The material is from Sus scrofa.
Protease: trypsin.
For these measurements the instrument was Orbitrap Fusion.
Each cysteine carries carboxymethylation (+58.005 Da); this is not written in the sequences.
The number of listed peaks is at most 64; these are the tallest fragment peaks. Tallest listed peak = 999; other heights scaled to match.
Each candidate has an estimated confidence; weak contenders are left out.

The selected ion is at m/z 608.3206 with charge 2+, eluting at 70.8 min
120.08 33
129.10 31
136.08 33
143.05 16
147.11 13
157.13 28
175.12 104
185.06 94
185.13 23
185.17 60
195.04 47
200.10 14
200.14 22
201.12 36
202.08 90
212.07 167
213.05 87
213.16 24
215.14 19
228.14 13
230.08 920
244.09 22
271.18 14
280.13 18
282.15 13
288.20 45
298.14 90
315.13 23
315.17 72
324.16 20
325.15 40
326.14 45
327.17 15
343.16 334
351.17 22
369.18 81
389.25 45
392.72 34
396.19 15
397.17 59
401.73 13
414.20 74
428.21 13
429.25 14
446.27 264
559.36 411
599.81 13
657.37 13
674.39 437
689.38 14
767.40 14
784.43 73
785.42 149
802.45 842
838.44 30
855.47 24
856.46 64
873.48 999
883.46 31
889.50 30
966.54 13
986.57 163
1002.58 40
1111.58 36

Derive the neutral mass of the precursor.
1214.627 Da, the result of (m/z minus 1.00728) times 2.

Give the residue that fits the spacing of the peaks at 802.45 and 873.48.
The distance between the peaks is 71.03, which fits the residue mass of alanine (A), 71.04.

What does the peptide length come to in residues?
Number of residues: 11.

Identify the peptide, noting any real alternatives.
DNLAQDLGTLR
ID confidence: very high, 99%
Alternatives: -

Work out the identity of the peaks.
157.13 internal LA-CO
175.12 y1
185.13 internal LA
200.10 internal AQ
200.14 internal NL-CO
202.08 a2
212.07 b2-H2O
213.05 b2-NH3
215.14 internal TL
228.14 internal NL
230.08 b2
244.09 internal QD
271.18 y2-NH3
288.20 y2
315.13 internal AQD
315.17 a3
325.15 b3-H2O
326.14 b3-NH3
343.16 b3
389.25 y3
392.72 y7-H2O++
396.19 b4-H2O
397.17 b4-NH3
401.73 y7++
414.20 b4
428.21 internal LAQD
429.25 y4-NH3
446.27 y4
559.36 y5
599.81 precursor-NH3++
674.39 y6
784.43 y7-H2O
785.42 y7-NH3
802.45 y7
855.47 y8-H2O
856.46 y8-NH3
873.48 y8
986.57 y9

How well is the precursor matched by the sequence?
The computed m/z is 608.3200; the error is therefore +0.9 ppm.

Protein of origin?
Glial fibrillary acidic protein (GFAP, A0A4X1TIJ4), residues 138 to 148 (shared; other genes: 5).